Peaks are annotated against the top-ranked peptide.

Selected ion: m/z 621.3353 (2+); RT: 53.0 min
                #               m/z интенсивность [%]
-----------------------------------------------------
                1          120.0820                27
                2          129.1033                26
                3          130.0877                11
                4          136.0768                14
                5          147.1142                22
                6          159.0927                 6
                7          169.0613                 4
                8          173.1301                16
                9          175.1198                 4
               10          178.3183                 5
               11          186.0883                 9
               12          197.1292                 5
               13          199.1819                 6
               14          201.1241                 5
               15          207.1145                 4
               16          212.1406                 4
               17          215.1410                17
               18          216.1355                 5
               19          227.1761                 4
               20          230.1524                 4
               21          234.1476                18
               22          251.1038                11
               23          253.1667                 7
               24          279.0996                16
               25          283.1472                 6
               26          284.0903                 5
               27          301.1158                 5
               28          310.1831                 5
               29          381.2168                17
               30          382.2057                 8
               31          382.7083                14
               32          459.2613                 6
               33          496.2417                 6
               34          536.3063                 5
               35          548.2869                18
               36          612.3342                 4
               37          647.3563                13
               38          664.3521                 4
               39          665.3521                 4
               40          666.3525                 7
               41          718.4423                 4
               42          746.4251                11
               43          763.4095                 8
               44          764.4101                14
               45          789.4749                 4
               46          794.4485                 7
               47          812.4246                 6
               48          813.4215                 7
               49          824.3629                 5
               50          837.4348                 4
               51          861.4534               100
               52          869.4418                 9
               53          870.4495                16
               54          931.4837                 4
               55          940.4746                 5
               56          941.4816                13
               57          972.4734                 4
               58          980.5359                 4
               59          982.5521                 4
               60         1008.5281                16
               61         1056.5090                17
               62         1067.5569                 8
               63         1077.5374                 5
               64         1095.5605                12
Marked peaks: y(1) at 147.1142, y(2) at 234.1476, y(3) at 381.2168, y(4) at 496.2417, y(8) at 972.4734, b(4) at 548.2869, b(5) at 647.3563, b(6) at 746.4251, b(7) at 861.4534, b(8) at 1008.5281, b(9) at 1095.5605, y(1)-18 at 129.1033, y(1)-17 at 130.0877, y(2)-18 at 216.1355, b(2)-17 at 253.1667, b(9)-18 at 1077.5374, a(9) at 1067.5569, precursor-18^2+ at 612.3342, int. YD-28 at 251.1038, int. YD at 279.0996, Imm-F at 120.0820, Imm-Y at 136.0768
Likeliest peptide: LRYDVVDFSK (prob. 0.99)
PTMs: none | Calculated mass: 1240.6452 Da | Share of listed intensity explained: 56% | Bond coverage: 7 of 9 | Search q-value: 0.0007 | Neutral mass: 1240.656 Da

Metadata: Proteolysis was carried out with trypsin. Note that the data were acquired on Orbitrap Fusion Lumos with HCD fragmentation.